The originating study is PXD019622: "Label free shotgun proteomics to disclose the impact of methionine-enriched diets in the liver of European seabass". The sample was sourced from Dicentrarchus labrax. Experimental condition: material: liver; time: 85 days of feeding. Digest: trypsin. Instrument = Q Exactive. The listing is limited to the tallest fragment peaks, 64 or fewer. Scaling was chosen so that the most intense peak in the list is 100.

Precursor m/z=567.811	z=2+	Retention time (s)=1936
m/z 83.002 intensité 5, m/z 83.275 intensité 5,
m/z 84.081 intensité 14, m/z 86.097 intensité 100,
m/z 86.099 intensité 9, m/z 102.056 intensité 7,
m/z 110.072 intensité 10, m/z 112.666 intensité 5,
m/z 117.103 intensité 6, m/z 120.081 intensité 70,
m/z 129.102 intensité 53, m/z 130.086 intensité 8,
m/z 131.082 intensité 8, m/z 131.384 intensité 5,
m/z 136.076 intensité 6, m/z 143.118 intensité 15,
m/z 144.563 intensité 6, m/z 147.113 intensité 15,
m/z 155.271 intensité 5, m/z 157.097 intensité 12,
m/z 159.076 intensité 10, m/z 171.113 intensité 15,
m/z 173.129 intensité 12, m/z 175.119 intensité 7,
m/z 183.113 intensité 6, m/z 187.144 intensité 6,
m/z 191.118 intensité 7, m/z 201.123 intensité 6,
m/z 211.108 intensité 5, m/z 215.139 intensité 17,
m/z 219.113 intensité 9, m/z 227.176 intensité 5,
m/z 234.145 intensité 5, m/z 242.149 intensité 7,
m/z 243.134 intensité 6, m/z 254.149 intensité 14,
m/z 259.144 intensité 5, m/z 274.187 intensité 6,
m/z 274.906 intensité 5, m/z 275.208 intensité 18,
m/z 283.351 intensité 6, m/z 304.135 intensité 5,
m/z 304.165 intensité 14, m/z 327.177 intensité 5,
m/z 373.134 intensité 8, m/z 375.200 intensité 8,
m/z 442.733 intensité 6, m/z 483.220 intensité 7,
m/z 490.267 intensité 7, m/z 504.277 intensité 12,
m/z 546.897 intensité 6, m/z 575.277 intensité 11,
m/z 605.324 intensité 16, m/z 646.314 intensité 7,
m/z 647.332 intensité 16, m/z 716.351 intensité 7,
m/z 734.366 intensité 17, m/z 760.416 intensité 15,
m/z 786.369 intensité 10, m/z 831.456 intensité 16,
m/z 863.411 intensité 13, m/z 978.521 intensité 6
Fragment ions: Imm-K-NH3 = 84.081; Imm-L/I = 86.097; Imm-E = 102.056; Imm-F = 120.081; a2 = 129.102; y1-NH3 = 130.086; y1 = 147.113; b2 = 157.097; internal FA-CO = 191.118; internal FA = 219.113; internal IQ = 242.149; y2 = 275.208; b3 = 304.165; internal QED = 373.134; b4 = 375.200; y5 = 647.332; y6 = 760.416; y7 = 831.456; y8 = 978.521
Potential peptides:
* GVFAIQEDKK (prob. 99%)
PTMs: none; Chemical formula: C51H83N13O16; Share of listed intensity explained: 53%; Backbone bonds with an ion: 6 of 9; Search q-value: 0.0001; Source protein: NADH-cytochrome b5 reductase (LOC127359285, A0A8C4I1R2); Residues: 168-177; Observed mass: 1133.607 Da; Residues whose order the peaks leave open: G1-V2, Q6-D8